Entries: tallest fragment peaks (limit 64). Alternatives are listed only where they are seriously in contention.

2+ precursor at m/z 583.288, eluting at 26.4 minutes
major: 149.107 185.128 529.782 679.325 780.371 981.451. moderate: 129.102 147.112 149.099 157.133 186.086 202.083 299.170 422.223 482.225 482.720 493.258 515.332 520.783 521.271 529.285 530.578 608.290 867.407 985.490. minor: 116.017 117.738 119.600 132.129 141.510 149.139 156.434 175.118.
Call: LANSTADASSTK (confidence 99%)
Modified residues: none; Elemental formula: C46H80N14O21; Explained intensity: 53%; Taxon: Enterocloster citroniae; Stretches of unproven order: L1-A2, S9-T11
Peaks accounted for: 981.451 y10; 679.325 y7; 185.128 b2; 780.371 y8; 157.133 a2; 129.102 y1-H2O; 608.290 y6; 867.407 y9; 493.258 y5; 299.170 b3; 422.223 y4; 202.083 NS internal; 482.225 y10-H2O++; 147.112 y1; 186.086 AN internal

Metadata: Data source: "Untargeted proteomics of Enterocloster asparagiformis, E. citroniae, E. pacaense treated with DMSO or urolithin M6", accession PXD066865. Sample conditions: material: cell lysate; treatment: vehicle (DMSO); time: 4 h. The digest was prepared with trypsin. The data come from Orbitrap Fusion.